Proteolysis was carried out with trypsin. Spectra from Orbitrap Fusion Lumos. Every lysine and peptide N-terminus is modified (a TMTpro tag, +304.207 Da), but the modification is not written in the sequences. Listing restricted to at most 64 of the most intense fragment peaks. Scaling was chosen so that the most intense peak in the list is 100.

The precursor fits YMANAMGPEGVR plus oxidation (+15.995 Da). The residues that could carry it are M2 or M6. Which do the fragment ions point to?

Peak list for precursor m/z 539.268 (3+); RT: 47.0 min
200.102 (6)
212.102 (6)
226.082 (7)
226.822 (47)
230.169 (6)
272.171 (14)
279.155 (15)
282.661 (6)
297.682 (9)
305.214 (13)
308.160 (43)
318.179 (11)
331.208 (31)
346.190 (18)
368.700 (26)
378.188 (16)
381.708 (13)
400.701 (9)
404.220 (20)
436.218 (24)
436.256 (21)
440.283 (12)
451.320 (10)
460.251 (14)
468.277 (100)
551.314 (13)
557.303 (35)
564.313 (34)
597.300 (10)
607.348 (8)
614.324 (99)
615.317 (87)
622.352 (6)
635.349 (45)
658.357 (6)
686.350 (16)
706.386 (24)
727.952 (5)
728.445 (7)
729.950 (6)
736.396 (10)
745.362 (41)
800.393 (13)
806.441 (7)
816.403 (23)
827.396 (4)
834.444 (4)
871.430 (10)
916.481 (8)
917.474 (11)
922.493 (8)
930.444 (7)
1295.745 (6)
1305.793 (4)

ion(s): b2 at 615.317, y7 at 745.362 and y8 at 816.403 | fits: M2 | does not fit: M6. YM[+15.9949]ANAMGPEGVR, modified at M2.

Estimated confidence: secure
Assigned peaks:
331.208 y3
460.251 y4
557.303 y5
279.155 y5++
614.324 y6
745.362 y7
816.403 y8
930.444 y9
468.277 b1
615.317 b2
686.350 b3
800.393 b4
871.430 b5
551.314 b2-CH4SO
597.300 b2-H2O
622.352 b3-CH4SO
736.396 b4-CH4SO
440.283 a1
658.357 a3
305.214 tag ion